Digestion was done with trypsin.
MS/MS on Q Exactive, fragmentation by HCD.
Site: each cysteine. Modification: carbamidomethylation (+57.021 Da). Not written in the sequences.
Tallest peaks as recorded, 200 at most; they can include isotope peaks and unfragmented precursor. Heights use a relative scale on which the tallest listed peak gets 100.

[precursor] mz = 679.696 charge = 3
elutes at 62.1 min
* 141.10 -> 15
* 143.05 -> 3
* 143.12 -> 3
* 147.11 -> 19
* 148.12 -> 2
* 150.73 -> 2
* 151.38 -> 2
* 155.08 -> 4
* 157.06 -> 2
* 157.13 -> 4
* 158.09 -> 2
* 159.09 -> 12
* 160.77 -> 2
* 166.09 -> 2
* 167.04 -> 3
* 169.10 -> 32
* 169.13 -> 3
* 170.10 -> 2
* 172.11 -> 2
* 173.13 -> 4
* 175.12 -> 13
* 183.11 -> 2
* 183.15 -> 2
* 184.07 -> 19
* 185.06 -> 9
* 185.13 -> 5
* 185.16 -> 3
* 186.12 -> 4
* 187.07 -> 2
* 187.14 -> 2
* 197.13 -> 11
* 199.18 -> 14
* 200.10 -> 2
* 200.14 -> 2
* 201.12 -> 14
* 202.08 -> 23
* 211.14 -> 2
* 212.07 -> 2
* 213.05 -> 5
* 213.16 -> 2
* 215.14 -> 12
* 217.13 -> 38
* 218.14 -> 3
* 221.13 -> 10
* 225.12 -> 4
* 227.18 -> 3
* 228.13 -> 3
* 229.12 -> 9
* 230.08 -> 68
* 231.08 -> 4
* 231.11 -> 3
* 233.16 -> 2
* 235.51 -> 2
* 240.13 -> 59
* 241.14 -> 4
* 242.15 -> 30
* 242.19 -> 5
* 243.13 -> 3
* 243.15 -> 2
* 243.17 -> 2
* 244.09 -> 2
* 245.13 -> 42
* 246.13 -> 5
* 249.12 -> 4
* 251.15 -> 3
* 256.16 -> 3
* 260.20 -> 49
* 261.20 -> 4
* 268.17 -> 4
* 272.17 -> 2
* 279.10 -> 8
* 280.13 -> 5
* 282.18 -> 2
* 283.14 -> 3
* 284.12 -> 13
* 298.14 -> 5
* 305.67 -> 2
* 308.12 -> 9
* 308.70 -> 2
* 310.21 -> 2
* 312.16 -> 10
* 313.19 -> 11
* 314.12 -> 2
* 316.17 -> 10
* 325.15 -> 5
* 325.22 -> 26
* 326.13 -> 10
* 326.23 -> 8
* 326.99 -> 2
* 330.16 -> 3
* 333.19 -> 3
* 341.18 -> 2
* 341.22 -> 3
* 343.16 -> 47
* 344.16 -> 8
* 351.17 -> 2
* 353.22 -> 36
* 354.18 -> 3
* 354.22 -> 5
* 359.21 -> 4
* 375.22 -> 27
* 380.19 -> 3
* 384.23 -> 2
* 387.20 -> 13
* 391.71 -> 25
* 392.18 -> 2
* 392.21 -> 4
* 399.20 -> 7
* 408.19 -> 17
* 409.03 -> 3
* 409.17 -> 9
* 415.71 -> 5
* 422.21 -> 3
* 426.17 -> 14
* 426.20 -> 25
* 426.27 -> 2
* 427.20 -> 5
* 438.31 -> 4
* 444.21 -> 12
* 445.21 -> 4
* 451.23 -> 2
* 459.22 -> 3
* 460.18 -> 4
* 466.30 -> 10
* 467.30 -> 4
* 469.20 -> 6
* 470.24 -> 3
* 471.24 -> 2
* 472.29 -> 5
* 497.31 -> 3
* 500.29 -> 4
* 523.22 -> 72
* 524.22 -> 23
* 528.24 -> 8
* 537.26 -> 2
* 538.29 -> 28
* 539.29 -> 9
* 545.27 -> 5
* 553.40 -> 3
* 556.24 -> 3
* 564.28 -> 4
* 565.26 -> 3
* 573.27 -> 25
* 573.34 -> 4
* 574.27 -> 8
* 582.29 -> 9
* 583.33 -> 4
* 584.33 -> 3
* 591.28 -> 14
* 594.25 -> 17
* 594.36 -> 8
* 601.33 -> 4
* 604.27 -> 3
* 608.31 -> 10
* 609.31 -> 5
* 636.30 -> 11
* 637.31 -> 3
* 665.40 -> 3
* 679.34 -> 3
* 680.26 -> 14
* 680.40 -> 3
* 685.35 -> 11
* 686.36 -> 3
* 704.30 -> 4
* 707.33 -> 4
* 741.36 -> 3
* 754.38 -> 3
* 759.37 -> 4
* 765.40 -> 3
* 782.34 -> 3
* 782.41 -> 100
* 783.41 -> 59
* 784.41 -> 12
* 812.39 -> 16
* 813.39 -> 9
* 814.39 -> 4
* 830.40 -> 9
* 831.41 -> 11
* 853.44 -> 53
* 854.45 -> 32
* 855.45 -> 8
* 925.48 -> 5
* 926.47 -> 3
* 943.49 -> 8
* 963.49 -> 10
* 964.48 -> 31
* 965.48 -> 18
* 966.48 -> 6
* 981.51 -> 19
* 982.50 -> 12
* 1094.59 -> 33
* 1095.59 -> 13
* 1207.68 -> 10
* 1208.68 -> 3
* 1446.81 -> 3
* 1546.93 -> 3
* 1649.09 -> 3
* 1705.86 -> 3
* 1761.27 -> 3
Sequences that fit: {"NDLTFPAAILQAPFYDLK": "high"}
Elemental formula: C97H145N21O27 | Theoretical neutral mass: 2036.0619 Da | Backbone bonds with an ion: 15 of 17 | Precursor neutral mass: 2036.066 Da | Order not shown by the fragments: N1-D2, P6-A7
Labelled peaks:
| m/z | ion |
|---|---|
| 147.11 | y1 +K |
| 260.20 | y2 +L |
| 375.22 | y3 +D |
| 538.29 | y4 +Y |
| 685.35 | y5 +F |
| 782.41 | y6 +P |
| 391.71 | y6²⁺ |
| 853.44 | y7 +A |
| 981.51 | y8 +Q |
| 1094.59 | y9 +L |
| 1207.68 | y10 +I |
| 230.08 | b2 +ND |
| 343.16 | b3 +L |
| 444.21 | b4 +T |
| 591.28 | b5 +F |
| 759.37 | b7 +PA |
| 830.40 | b8 +A |
| 943.49 | b9 +I |
| 242.19 | y2-H2O |
| 243.17 | y2-NH3 |
| 963.49 | y8-H2O |
| 964.48 | y8-NH3 |
| 212.07 | b2-H2O |
| 213.05 | b2-NH3 |
| 325.15 | b3-H2O |
| 326.13 | b3-NH3 |
| 426.20 | b4-H2O |
| 573.27 | b5-H2O |
| 741.36 | b7-H2O |
| 812.39 | b8-H2O |
| 925.48 | b9-H2O |
| 202.08 | a2 |
| 141.10 | PA-CO internal |
| 157.13 | AI-CO internal |
| 169.10 | PA internal |
| 172.11 | QA-CO internal |
| 185.13 | AI internal |
| 187.14 | LT-CO internal |
| 197.13 | LT-H2O internal |
| 199.18 | IL-CO internal |
| 200.10 | QA internal |
| 201.12 | DL-CO internal |
| 215.14 | LT internal |
| 217.13 | FP-CO internal |
| 221.13 | TF-CO internal |
| 227.18 | IL internal |
| 229.12 | DL internal |
| 231.11 | TF-H2O internal |
| 240.13 | PAA internal |
| 242.15 | LQ internal |
| 245.13 | FP internal |
| 249.12 | TF internal |
| 256.16 | AAI internal |
| 279.10 | YD internal |
| 312.16 | DLT-H2O internal |
| 313.19 | LQA internal |
| 316.17 | FPA internal |
| 330.16 | DLT internal |
| 353.22 | PAAI internal |
| 387.20 | FPAA internal |
| 392.18 | YDL internal |
| 408.19 | PFY internal |
| 426.17 | FYD internal |
| 426.27 | AILQ internal |
| 466.30 | PAAIL internal |
| 523.22 | PFYD internal |
| 594.36 | PAAILQ internal |
| 636.30 | PFYDL internal |
| 148.12 | y1 iso1 |
| 170.10 | PA internal iso1 |
| 218.14 | FP-CO internal iso1 |
| 231.08 | b2 iso1 |
| 241.14 | PAA internal iso1 |
| 243.15 | LQ internal iso1 |
| 246.13 | FP internal iso1 |
| 261.20 | y2 iso1 |
| 344.16 | b3 iso1 |
| 354.22 | PAAI internal iso1 |
| 392.21 | y6²⁺ iso1 |
| 427.20 | b4-H2O iso1 |
| 445.21 | b4 iso1 |
| 467.30 | PAAIL internal iso1 |
| 524.22 | PFYD internal iso1 |
| 539.29 | y4 iso1 |
| 574.27 | b5-H2O iso1 |
| 637.31 | PFYDL internal iso1 |
| 686.36 | y5 iso1 |
| 783.41 | y6 iso1 |
| 784.41 | y6 iso2 |
| 813.39 | b8-H2O iso1 |
| 814.39 | b8-H2O iso2 |
| 854.45 | y7 iso1 |
| 855.45 | y7 iso2 |
| 926.47 | b9-H2O iso1 |
| 965.48 | y8-NH3 iso1 |
| 966.48 | y8-NH3 iso2 |
| 982.50 | y8 iso1 |
| 1095.59 | y9 iso1 |
| 1208.68 | y10 iso1 |